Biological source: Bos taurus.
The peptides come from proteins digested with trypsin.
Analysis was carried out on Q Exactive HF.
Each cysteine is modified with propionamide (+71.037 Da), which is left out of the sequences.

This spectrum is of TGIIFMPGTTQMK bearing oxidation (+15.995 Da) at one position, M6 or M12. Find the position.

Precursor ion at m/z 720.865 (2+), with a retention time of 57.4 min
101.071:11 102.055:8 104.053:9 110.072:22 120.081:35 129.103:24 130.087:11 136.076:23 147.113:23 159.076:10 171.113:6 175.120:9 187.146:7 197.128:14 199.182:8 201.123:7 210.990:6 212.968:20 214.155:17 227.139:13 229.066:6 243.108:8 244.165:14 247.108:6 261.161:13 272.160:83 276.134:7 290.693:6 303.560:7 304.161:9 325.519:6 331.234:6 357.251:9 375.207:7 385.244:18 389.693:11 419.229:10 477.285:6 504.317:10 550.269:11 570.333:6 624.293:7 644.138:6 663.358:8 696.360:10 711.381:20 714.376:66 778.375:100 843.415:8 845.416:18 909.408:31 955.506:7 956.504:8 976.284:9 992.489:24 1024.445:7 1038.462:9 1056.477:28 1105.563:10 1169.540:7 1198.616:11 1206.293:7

The modification is placed on M12, which gives TGIIFMPGTTQM[Oxidation]K. M12 fits y7^2 at 389.693, b6 at 663.358 and y7 at 778.375; the alternative, M6, fails to.

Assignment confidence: 99%
Marked peaks: immonium Q at 101.071, immonium M at 104.053, immonium F at 120.081, y1-H2O at 129.103, y1-NH3 at 130.087, y1 at 147.113, b2 at 159.076, int(GI) at 171.113, a3 at 244.165, int(IF) at 261.161, b3 at 272.160, a4 at 357.251, b4 at 385.244, y7^2 at 389.693, y5 at 624.293, b6 at 663.358, y7-CH4SO at 714.376, y7 at 778.375, y8-CH4SO at 845.416, y8 at 909.408, y9-CH4SO at 992.489, y9-H2O at 1038.462, y9 at 1056.477, y10-CH4SO at 1105.563